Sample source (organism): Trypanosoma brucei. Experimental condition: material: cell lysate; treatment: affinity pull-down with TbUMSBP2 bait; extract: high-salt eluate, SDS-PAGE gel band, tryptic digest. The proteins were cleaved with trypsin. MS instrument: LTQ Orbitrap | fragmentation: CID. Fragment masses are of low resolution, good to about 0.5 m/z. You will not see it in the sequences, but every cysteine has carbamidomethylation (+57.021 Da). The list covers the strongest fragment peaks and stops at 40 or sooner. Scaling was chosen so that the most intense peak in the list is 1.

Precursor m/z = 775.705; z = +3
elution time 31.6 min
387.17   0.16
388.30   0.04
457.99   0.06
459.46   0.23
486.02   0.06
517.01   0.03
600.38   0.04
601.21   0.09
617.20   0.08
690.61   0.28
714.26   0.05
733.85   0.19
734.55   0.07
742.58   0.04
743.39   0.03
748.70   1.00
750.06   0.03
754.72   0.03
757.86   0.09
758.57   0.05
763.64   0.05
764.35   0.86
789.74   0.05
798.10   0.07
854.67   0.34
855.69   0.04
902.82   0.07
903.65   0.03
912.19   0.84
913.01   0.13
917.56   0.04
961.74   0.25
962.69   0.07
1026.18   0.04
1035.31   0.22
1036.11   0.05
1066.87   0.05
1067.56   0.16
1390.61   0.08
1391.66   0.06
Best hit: QQM(ox)VDLQSFSIDHFESNKR, 99%
Matched intensity: 62% | Bond coverage: 8 of 18 | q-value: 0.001 | Measured neutral mass: 2324.093 Da | Order not shown by the fragments: S8-I11, H13-R19
Interpreted peaks: 917.56 y7; 459.46 y7++; 517.01 y8++; 733.85 y12++; 798.10 y13++; 854.67 y14++; 912.19 y15++; 961.74 y16++; 1035.31 y17++; 1026.18 y17-H2O++; 387.17 b3-NH3; 600.38 b5-H2O; 601.21 b5-NH3; 714.26 b6-NH3; 1390.61 b12-H2O; 764.35 b13-H2O++; 690.61 y11++ or y17+++; 388.30 b3-NH3 isotope